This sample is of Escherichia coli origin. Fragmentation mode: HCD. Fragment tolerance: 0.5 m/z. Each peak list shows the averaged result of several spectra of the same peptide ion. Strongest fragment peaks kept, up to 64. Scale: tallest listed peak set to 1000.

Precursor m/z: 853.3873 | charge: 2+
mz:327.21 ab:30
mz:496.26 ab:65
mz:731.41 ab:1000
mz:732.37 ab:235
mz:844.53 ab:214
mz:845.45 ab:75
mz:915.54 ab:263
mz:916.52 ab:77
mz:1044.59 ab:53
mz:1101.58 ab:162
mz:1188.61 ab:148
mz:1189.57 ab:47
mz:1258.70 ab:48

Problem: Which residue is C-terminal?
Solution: That is arginine (R).

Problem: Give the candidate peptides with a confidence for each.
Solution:
1) Q[Gln->pyro-Glu]VFC[Carbamidomethyl]SGEALPADLC[Carbamidomethyl]R [very strong, 99%]

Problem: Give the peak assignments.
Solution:
731.41: y6
732.37: y6 iso1
844.53: y7
915.54: y8
916.52: y8 iso1
1044.59: y9
1101.58: y10
1188.61: y11
1189.57: y11 iso1
1258.70: b12

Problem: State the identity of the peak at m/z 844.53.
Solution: The peak at m/z 844.53 is assigned to y7, which represents the last 7 residues (LPADLCR), charge 1+.